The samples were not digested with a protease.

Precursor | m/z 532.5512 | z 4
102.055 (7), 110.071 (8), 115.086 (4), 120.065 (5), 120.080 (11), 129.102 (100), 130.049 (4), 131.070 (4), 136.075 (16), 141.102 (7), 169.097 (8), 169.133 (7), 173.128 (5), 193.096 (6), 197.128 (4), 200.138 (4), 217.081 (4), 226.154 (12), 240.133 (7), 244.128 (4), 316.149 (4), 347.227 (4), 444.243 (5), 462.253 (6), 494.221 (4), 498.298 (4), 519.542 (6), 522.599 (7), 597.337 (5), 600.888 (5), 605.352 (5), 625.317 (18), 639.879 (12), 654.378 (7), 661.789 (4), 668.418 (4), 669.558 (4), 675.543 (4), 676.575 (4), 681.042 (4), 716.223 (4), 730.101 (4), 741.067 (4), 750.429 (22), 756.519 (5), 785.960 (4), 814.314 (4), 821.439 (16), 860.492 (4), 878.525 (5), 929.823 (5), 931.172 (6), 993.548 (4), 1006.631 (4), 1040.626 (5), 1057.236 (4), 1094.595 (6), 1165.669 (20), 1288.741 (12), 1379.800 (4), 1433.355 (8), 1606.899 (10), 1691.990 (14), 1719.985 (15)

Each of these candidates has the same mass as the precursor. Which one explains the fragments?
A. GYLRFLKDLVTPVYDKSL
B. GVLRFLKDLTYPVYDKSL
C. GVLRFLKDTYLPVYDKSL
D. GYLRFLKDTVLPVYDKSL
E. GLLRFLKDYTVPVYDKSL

D fits best.

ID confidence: high, 99%
Assigned peaks: imm. F at 120.080, imm. Y at 136.075, a2 at 193.096, int. DTV at 316.149, y3 at 347.227, y4-18 at 444.243, y4 at 462.253, int. YDKS at 494.221, b10^2+ at 597.337, y5 at 625.317, b6 at 750.429, y7 at 821.439, b7 at 878.525, b8 at 993.548, b9 at 1094.595, b11-18 at 1288.741